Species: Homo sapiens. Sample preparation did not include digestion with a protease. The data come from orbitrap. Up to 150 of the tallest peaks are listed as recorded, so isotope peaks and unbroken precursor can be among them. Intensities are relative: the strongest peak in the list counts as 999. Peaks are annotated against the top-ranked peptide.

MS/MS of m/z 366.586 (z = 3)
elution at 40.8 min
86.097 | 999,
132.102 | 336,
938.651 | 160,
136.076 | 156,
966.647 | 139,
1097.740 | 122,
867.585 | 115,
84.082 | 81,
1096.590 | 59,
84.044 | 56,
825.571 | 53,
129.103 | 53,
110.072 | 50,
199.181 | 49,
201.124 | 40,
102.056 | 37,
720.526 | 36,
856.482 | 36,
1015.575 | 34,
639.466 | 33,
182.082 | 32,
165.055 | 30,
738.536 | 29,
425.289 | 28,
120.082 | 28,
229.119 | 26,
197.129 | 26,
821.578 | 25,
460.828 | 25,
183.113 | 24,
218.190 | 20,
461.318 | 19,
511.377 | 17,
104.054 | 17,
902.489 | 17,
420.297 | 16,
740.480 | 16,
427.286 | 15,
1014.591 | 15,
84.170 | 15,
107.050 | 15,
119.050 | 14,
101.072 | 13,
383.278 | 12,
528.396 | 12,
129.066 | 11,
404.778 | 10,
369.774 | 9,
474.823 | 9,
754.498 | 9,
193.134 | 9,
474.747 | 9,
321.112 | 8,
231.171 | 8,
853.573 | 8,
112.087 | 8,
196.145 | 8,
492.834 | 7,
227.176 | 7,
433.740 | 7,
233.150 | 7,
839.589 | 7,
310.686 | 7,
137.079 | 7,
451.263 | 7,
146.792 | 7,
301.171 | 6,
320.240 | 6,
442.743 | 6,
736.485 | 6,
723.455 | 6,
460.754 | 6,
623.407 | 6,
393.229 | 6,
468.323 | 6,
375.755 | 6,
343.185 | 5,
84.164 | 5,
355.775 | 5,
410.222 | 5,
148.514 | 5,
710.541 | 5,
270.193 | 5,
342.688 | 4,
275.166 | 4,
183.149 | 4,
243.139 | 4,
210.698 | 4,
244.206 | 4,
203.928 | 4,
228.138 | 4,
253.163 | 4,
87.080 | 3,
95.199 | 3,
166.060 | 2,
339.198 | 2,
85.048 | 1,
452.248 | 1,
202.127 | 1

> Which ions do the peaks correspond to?
L/I immonium 86.097
y1 132.102
a8 938.651
b8 966.647
precursor 1097.740
b7 867.585
K-NH3 immonium 84.082
E-H2O immonium 84.044
a2 199.181
internal VE-CO 201.124
E immonium 102.056
b6-H2O 720.526
b5 639.466
b6 738.536
b7-H2O++ 425.289
internal VE 229.119
b4 511.377
y7-H2O++ 427.286
b3 383.278
b6++ 369.774
b8-H2O++ 474.823
y2 231.171
y7-H2O 853.573
R-NH3 immonium 112.087
y8++ 492.834
b2 227.176
a7 839.589
b5++ 320.240
a6 710.541
internal LR 270.193
internal VE-CO 13C 202.127

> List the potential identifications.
{"LLRKKVEVL": "95%"}

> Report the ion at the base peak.
At m/z 86.097 the ion is L/I immonium, which denotes the immonium ion of leucine or isoleucine.

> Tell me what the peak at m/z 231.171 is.
It is y2 at m/z 231.171: the last 2 residues (VL), charge 1+.

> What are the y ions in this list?
y1, y2 and y8.

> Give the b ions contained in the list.
b2, b3, b4, b5, b6, b7 and b8.